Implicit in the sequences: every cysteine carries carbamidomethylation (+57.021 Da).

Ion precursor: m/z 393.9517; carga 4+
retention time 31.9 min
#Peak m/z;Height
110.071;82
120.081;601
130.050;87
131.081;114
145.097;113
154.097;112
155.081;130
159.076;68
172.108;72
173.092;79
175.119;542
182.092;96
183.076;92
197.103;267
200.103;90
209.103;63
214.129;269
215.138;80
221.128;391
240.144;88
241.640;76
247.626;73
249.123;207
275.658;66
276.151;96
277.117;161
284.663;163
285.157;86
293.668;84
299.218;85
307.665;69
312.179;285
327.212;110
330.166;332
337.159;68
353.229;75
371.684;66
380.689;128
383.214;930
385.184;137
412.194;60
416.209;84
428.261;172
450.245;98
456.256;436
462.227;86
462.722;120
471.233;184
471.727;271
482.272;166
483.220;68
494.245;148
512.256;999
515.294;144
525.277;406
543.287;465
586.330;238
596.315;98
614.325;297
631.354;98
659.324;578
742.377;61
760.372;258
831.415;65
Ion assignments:
175.119 y1
312.179 y2
383.214 y3
512.256 y4
659.324 y5
330.166 y5^2
760.372 y6
380.689 y6^2
831.415 y7
416.209 y7^2
214.129 b2
327.212 b3
456.256 b4
543.287 b5
614.325 b6
307.665 b6^2
742.377 b7
494.245 y4-H2O
371.684 y6-H2O^2
471.233 y8-H2O^2
471.727 y8-NH3^2
197.103 b2-NH3
525.277 b5-H2O
596.315 b6-H2O
299.218 a3
428.261 a4
515.294 a5
586.330 a6
131.081 int. SA-CO
145.097 int. AT-CO
155.081 int. AT-H2O
159.076 int. SA
172.108 int. AQ-CO
173.092 int. AT
200.103 int. AQ
209.103 int. AH
221.128 int. TF-CO
249.123 int. TF
277.117 int. FQ(deam)
110.071 imm(H)
120.081 imm(F)
Top candidate: GRLESAQATFQ(deam)AHR, probability 99%
Chemical formula: C66H105N23O22 | Calculated mass: 1571.7805 Da | Explained intensity: 82% | Backbone bonds with an ion: 12 of 13 | From protein: Arfaptin-2 (ARFIP2, P53365) | Location: 256-269 | Protein's organism: Homo sapiens | Precursor neutral mass: 1571.778 Da

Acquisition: Organism(s): Homo sapiens. Proteins were cut into peptides with trypsin. The method of fragmentation was HCD.